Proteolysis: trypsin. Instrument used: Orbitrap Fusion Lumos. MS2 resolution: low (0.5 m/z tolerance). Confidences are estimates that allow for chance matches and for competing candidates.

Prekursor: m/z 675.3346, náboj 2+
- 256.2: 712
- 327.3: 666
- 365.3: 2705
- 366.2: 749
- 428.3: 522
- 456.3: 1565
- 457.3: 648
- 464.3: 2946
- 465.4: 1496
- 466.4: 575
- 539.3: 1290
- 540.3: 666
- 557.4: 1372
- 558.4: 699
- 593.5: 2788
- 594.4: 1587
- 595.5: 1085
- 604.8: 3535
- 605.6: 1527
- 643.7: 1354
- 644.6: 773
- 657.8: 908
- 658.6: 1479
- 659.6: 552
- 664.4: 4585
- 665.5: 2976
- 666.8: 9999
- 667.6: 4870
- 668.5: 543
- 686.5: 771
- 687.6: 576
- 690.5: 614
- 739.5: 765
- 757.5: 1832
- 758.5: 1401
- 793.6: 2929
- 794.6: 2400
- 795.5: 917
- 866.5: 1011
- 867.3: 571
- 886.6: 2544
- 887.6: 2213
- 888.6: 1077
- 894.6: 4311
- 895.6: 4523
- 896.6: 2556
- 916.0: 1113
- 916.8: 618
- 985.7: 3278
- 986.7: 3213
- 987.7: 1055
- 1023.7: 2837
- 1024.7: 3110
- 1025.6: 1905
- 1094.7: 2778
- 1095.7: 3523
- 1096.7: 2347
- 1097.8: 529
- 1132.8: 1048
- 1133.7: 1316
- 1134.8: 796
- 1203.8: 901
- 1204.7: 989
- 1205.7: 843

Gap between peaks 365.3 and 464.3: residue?
The step is 99.0; valine (V) has residue mass 99.1 and matches it.

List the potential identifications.
AAIAETEAEVM(ox)AK - almost certain

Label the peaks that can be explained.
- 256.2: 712 [n/a]
- 327.3: 666 [b4]
- 365.3: 2705 [y3]
- 366.2: 749 [y3 M+1]
- 428.3: 522 [a5]
- 456.3: 1565 [b5]
- 457.3: 648 [b5 M+1]
- 464.3: 2946 [y4]
- 465.4: 1496 [n/a]
- 466.4: 575 [n/a]
- 539.3: 1290 [n/a]
- 540.3: 666 [n/a]
- 557.4: 1372 [b6]
- 558.4: 699 [n/a]
- 593.5: 2788 [y5]
- 594.4: 1587 [n/a]
- 595.5: 1085 [n/a]
- 604.8: 3535 [y11²⁺]
- 605.6: 1527 [n/a]
- 643.7: 1354 [n/a]
- 644.6: 773 [n/a]
- 657.8: 908 [n/a]
- 658.6: 1479 [n/a]
- 659.6: 552 [n/a]
- 664.4: 4585 [y6]
- 665.5: 2976 [n/a]
- 666.8: 9999 [prec-H2O²⁺]
- 667.6: 4870 [n/a]
- 668.5: 543 [n/a]
- 686.5: 771 [b7]
- 687.6: 576 [n/a]
- 690.5: 614 [n/a]
- 739.5: 765 [b8-H2O]
- 757.5: 1832 [b8]
- 758.5: 1401 [n/a]
- 793.6: 2929 [y7]
- 794.6: 2400 [n/a]
- 795.5: 917 [n/a]
- 866.5: 1011 [n/a]
- 867.3: 571 [n/a]
- 886.6: 2544 [b9]
- 887.6: 2213 [n/a]
- 888.6: 1077 [n/a]
- 894.6: 4311 [y8]
- 895.6: 4523 [n/a]
- 896.6: 2556 [n/a]
- 916.0: 1113 [n/a]
- 916.8: 618 [n/a]
- 985.7: 3278 [b10]
- 986.7: 3213 [n/a]
- 987.7: 1055 [n/a]
- 1023.7: 2837 [y9]
- 1024.7: 3110 [n/a]
- 1025.6: 1905 [n/a]
- 1094.7: 2778 [y10]
- 1095.7: 3523 [n/a]
- 1096.7: 2347 [n/a]
- 1097.8: 529 [n/a]
- 1132.8: 1048 [b11]
- 1133.7: 1316 [n/a]
- 1134.8: 796 [n/a]
- 1203.8: 901 [b12]
- 1204.7: 989 [n/a]
- 1205.7: 843 [n/a]